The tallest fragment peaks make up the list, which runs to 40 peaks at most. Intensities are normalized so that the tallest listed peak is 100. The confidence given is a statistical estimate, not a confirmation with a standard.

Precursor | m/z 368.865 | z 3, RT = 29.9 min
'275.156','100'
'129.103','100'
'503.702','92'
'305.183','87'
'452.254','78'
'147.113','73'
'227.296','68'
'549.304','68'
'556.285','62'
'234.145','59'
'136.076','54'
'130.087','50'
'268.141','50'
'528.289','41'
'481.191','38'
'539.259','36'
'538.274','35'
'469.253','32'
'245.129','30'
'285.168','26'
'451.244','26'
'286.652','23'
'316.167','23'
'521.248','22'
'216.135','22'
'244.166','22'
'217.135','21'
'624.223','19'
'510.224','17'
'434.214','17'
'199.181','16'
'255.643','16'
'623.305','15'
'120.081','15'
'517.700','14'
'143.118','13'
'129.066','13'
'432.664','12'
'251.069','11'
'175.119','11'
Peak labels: y1 147.113, y2 234.145, y3 305.183, y4 452.254, y5 549.304, y5²⁺ 275.156, b2 285.168, b4 469.253, b5 556.285, y1-H2O 129.103, y1-NH3 130.087, y2-H2O 216.135, b2-NH3 268.141, b4-H2O 451.244, b5-H2O 538.274, b5-NH3 539.259, a5 528.289, int. PF-CO 217.135, int. PF 245.129, int. PFA 316.167, imm(F) 120.081
Candidate: QRPSSPFASK [high]
Elemental formula: C48H77N15O15
Calculated mass: 1103.5724 Da
Bonds covered: 7 of 9
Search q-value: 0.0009

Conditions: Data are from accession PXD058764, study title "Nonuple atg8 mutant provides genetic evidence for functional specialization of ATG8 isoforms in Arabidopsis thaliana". The sample is from Arabidopsis thaliana. Sample details: strain: Col-0; material: seedlings, 7-day-old; extract: streptavidin pull-down of biotinylated proteins, on-bead trypsin digest. Digestion: trypsin. Fragmentation was carried out by HCD, with Orbitrap Exploris 480 as the instrument.